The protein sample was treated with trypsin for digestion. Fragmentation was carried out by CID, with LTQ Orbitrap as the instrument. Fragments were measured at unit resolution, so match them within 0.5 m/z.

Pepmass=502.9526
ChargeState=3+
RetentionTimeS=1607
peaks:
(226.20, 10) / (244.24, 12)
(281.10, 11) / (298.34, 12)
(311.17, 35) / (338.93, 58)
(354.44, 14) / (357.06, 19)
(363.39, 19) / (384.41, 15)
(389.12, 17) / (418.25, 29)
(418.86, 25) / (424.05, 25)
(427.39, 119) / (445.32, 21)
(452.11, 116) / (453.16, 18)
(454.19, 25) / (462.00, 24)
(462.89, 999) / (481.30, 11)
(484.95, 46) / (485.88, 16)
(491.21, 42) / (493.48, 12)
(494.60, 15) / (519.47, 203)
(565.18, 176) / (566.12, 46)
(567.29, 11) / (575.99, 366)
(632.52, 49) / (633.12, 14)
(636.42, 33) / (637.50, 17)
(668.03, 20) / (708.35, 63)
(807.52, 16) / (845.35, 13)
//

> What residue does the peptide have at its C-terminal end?
Arginine, i.e. R.

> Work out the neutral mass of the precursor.
Take the m/z, subtract 1.00728, multiply what remains by 3, and you get 1505.836 Da.

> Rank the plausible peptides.
ENILLAQQHTIAR
Estimated probability: 99%

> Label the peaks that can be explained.
462.89 is y8(2+); 575.99 is y10(2+); 519.47 is y9(2+); 565.18 is b5-H2O; 427.39 is y7(2+); 452.11 is b4-H2O; 708.35 is y6-NH3; 632.52 is y11(2+); 566.12 is b5-H2O+i; 636.42 is b6-H2O; 418.25 is y7-H2O(2+); 453.16 is b4-H2O+i; 637.50 is b6-H2O+i

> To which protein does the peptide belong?
PX domain-containing protein (Tb07.26A24.860, Q57X66), residues 178 to 190.

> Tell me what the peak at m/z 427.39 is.
m/z 427.39 represents y7(2+), namely the last 7 residues (QQHTIAR), charge 2+.

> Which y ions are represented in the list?
y7, y8, y9, y10 and y11.

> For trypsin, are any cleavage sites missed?
None.